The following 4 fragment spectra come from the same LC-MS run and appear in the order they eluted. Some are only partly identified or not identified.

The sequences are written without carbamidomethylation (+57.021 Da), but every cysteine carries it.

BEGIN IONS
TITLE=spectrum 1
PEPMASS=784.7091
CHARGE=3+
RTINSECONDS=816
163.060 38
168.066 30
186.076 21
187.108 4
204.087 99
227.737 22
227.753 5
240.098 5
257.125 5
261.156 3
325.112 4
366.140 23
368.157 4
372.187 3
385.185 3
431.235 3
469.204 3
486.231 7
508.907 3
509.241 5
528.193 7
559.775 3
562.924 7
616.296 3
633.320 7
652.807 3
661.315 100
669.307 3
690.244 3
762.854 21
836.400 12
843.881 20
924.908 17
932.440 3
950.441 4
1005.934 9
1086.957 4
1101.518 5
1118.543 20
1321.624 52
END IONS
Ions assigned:
y3 +QQR	431.235
b2 +QQ	257.125
b3 +Q	385.185
b2-NH3	240.098
b3-NH3	368.157
Candidate peptides:
- QQQQQQQQQQQQQQQQQR: 30%

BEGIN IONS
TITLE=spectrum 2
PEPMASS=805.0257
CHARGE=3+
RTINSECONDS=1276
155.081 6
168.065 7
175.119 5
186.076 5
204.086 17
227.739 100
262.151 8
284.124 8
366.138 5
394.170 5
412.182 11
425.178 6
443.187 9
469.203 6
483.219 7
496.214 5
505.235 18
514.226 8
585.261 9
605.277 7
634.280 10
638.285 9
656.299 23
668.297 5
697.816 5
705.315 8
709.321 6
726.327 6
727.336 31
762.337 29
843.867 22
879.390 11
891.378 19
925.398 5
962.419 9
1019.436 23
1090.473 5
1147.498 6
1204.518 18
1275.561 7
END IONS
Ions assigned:
y1 +R	175.119
y2 +S	262.151
y5 +GGE	505.235
y6 +E	634.280
y7 +A	705.315
y8 +G	762.337
y9 +E	891.378
y10 +A	962.419
y11 +G	1019.436
y12 +A	1090.473
y13 +G	1147.498
y14 +G	1204.518
y15 +A	1275.561
y15²⁺	638.285
y19²⁺	843.867
y20²⁺ +A	879.390
b6	443.187
b7 +A	514.226
b8 +A	585.261
b9 +A	656.299
b10 +A	727.336
b6-H2O	425.178
b7-H2O	496.214
b10-H2O	709.321
internal-PG	155.081
internal-PGE	284.124
internal-PGEQ	412.182
internal-PGEQA	483.219
Candidate peptides:
- AAAGGDAAAAPGEQAGGAGAEGAEGGESR: 99%

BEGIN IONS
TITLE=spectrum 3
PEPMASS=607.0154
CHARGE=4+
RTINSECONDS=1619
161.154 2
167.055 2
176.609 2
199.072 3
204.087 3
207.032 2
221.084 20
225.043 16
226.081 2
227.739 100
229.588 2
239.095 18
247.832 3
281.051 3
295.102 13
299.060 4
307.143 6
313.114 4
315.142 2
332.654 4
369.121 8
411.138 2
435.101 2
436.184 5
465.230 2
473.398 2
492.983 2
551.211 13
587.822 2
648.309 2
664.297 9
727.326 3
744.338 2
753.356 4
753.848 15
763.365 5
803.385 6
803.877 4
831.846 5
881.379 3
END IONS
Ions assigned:
y2 +CK	307.143
y3 +E	436.184
y4 +D	551.211
y5 +I	664.297
y5²⁺	332.654
y6 +V	763.365
y13²⁺	753.848
y14²⁺ +V	803.385
b15²⁺	831.846
b16²⁺ +V	881.379
b2-H2O	199.072
b3-H2O	313.114
Candidate peptides:
- ESNSNQCVYAAHN(deam)SVVIDECK: 65%
- ESNSN(deam)QCVYAAHNSVVIDECK: 10%
These differ only in where the modification sits.

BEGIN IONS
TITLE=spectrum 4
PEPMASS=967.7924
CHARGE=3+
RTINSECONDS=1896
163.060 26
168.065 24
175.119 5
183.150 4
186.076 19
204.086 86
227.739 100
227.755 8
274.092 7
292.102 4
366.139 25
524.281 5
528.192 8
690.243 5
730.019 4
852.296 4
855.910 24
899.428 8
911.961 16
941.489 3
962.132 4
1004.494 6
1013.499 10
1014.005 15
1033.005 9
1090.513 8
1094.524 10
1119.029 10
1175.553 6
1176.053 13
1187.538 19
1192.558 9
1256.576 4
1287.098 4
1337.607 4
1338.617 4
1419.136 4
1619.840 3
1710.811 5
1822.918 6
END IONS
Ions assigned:
y1 +R	175.119
y15	1187.538
y21	1710.811
y21²⁺	855.910
y22²⁺ +S	899.428
y24²⁺ +PL	1004.494
y25²⁺ +G	1033.005
y26²⁺ +N(deam)	1090.513
y27²⁺ +G	1119.029
y28²⁺ +F	1192.558
Candidate peptides:
- ESLTSFGN(deam)GPLSPGGPSKPGGGGGGPGSGSTSR: 90%

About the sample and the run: Digestion enzyme: trypsin. How were the ions fragmented? By HCD.